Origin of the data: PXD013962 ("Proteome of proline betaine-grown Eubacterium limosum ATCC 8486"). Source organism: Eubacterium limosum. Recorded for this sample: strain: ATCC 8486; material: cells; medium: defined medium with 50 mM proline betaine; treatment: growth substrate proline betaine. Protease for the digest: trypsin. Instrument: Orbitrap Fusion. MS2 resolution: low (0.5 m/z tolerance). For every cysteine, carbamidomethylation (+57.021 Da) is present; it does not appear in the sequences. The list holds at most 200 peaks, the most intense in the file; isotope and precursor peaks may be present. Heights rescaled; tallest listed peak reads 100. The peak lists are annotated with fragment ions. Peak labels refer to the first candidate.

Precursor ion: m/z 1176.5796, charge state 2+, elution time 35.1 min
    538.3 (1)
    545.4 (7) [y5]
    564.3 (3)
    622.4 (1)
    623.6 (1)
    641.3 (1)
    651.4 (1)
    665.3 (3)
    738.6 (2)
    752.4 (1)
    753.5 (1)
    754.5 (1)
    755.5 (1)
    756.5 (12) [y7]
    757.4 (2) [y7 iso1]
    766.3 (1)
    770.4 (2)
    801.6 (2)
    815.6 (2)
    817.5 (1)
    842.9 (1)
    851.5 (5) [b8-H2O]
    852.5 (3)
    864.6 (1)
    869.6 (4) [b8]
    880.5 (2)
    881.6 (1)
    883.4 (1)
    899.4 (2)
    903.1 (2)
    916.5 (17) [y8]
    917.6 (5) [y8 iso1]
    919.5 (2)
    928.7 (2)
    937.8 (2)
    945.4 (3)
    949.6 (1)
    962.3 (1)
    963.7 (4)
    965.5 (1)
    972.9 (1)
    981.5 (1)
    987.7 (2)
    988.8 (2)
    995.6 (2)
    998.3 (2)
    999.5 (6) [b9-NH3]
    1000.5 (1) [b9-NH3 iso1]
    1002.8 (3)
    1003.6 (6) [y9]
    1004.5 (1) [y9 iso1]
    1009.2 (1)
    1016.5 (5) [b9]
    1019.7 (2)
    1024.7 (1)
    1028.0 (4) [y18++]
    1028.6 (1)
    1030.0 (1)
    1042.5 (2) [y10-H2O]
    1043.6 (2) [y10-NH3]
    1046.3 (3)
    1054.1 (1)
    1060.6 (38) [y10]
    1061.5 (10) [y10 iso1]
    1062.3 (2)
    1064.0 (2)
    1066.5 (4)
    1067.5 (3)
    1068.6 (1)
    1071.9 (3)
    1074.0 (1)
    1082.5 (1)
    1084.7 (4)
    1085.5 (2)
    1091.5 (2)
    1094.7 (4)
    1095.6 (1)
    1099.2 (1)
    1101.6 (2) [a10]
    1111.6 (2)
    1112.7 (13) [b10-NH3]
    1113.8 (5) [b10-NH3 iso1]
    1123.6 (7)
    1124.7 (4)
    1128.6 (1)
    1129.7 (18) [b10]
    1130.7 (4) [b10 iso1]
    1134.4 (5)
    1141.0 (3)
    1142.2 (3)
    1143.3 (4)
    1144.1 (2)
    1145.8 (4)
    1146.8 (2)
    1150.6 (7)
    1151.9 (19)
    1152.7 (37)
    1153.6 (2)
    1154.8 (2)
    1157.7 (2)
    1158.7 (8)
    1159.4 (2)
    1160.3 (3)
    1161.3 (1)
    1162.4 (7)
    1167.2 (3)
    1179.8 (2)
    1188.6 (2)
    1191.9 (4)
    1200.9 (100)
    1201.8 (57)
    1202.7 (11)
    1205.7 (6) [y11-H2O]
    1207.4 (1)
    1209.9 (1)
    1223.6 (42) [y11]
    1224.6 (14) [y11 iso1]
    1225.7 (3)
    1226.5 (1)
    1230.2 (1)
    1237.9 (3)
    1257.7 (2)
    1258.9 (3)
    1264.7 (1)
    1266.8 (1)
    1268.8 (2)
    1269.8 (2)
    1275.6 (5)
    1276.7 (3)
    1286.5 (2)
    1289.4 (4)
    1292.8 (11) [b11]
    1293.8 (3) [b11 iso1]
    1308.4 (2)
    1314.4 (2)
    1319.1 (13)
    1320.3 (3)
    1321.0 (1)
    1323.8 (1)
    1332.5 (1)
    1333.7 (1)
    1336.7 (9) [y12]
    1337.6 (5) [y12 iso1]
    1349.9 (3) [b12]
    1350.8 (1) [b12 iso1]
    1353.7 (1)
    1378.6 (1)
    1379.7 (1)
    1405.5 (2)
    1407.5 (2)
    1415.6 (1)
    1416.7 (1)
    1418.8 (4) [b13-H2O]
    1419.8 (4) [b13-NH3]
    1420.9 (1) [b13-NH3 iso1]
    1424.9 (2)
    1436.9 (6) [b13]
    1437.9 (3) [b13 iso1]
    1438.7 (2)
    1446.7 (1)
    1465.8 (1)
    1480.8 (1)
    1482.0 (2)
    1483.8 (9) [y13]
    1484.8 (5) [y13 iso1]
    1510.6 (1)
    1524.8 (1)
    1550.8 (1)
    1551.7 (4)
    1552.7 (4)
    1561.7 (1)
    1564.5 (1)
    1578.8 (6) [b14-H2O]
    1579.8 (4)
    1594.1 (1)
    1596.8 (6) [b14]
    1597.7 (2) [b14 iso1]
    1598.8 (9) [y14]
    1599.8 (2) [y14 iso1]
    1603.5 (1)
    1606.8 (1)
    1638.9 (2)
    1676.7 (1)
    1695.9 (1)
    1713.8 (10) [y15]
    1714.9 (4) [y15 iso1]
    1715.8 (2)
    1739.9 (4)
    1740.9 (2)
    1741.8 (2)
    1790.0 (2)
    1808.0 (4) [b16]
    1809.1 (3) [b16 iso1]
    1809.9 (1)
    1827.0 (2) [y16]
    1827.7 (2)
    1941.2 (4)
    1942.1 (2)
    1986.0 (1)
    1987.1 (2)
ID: LAINNLDDFIYGSCPNPVTTK (confident, 99%)
Molecular formula: C104H162N26O34S
Share of listed intensity explained: 39%
Bond coverage: 12 of 20
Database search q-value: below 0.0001
Measured neutral mass: 2351.145 Da